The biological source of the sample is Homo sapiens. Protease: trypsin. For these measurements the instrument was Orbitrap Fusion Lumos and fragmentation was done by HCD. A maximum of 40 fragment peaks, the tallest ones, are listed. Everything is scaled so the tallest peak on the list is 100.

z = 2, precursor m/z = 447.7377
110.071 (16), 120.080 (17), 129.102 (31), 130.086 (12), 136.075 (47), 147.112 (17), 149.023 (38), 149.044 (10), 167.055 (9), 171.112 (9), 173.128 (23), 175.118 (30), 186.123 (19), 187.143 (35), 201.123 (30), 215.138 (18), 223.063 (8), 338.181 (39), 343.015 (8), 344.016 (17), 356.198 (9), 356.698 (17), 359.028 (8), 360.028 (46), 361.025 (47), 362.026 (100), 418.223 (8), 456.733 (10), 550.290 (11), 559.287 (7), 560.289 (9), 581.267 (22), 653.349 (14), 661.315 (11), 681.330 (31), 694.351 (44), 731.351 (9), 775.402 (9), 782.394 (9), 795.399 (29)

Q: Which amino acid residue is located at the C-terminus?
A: The residue is arginine (R).

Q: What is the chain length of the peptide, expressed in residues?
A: Number of residues: 7.

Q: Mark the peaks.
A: 175.118 [y1]; 338.181 [y2]; 581.267 [y4]; 694.351 [y5]; 795.399 [y6]; 201.123 [b2]; 173.128 [a2]; 136.075 [imm Y]

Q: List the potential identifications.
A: VTLQDYR
Match confidence: 98%
Other candidates: none found

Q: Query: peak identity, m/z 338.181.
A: Peak at m/z 338.181, assigned y2: the last 2 residues (YR), charge 1+.

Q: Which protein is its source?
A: Abscission/NoCut checkpoint regulator (ZFYVE19, Q96K21), residues 344 to 350.

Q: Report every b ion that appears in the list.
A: b2.